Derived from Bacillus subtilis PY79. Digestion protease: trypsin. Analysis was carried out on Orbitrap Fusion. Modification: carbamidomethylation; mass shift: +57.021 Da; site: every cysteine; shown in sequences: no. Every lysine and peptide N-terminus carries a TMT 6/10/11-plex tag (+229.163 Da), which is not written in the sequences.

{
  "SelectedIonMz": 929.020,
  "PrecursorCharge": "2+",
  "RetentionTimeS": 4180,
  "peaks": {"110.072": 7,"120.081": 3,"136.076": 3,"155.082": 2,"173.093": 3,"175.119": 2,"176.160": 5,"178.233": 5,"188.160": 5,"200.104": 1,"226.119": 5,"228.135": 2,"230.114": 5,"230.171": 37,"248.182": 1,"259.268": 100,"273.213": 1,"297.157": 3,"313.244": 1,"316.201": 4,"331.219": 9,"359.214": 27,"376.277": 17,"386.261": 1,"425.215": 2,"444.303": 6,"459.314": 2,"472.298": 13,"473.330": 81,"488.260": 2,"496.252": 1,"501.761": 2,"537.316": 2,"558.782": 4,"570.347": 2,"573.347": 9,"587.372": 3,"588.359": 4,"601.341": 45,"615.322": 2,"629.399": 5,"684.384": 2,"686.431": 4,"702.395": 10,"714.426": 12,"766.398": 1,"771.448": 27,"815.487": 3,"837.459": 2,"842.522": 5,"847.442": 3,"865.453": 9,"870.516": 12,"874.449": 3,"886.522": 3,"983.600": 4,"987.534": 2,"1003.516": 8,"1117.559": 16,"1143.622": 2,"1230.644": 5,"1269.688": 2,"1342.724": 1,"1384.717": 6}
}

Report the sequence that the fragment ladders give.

The 2+ precursor at m/z 929.020 corresponds to a neutral mass of 1856.025 Da.

y series, read from the C-terminus, starting from water plus a proton (19.018):
y1 376.277: +357.259 = K(+229.16)
y2 473.330: +97.053 = P
y3 588.359: +115.029 = D
y? 874.449: +286.090 = a gap, not read here
y? 987.534: +113.085 = L/I
y? 1143.622: +156.088 = possibly R, or G + V
Gap between the last y ion and the whole peptide (MH+): 713.41 = a gap, not read here

Reading from the N-terminal end, the b series starts at a proton (1.007):
b1 359.214: +358.207 = E with the terminal +229.16
b2 472.298: +113.084 = L/I
b3 601.341: +129.043 = E
b4 714.426: +113.085 = L/I
b5 771.448: +57.022 = G
b6 870.516: +99.068 = V
b7 983.600: +113.084 = L/I
b? 1269.688: +286.088 = a gap, not read here
b? 1384.717: +115.029 = D
Delta mass, final b ion to full peptide (MH+ minus water): 454.31 = possibly K(+229.16) + P

Result: ELELGVL(286.088 Da)DPK, incomplete where a mass is shown. L is written for L/I.

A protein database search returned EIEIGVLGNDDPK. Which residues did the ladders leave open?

- GND: calculated 286.091, observed 286.088
Its calculated mass is 1856.030 Da, and the precursor gives 1856.025.

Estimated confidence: 0.98
Matched peaks: 230.171 tag ion | 331.219 a1 | 359.214 b1 | 376.277 y1 | 444.303 a2 | 472.298 b2 | 473.330 y2 | 570.347 y3-H2O | 573.347 a3 | 588.359 y3 | 601.341 b3 | 686.431 a4 | 714.426 b4 | 771.448 b5 | 842.522 a6 | 870.516 b6 | 874.449 y6 | 983.600 b7 | 987.534 y7 | 1143.622 y9 | 1269.688 b10 | 1384.717 b11